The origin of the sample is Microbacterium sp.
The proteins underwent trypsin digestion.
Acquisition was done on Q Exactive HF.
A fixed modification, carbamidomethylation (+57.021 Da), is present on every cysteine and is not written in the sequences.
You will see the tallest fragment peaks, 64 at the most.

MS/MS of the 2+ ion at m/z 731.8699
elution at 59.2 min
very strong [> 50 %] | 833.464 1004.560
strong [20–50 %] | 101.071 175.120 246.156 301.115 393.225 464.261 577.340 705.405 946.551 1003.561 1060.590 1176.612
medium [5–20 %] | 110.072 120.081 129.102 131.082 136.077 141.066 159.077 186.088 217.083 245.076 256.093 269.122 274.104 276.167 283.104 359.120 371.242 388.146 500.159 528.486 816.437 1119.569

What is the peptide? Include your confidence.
{"GTDENLQQLAFAR": "99%"}

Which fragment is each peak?
833.464: y7, 101.071: immonium Q, 464.261: y4, 946.551: y8, 705.405: y6, 1060.590: y9, 175.120: y1, 246.156: y2, 393.225: y3, 245.076: internal DE, 256.093: b3-H2O, 141.066: b2-H2O, 131.082: a2, 159.077: b2, 120.081: immonium F, 816.437: y7-NH3, 359.120: internal DEN, 500.159: b5-NH3, 274.104: b3, 217.083: internal TD

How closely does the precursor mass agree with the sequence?
Referenced to the computed m/z of 731.8679, the error is +2.8 ppm.

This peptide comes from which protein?
Apolipoprotein N-acyltransferase (lnt, A0A147F1L0, Microbacterium testaceum), residues 412 to 424; number of other genes with the same peptide: 1.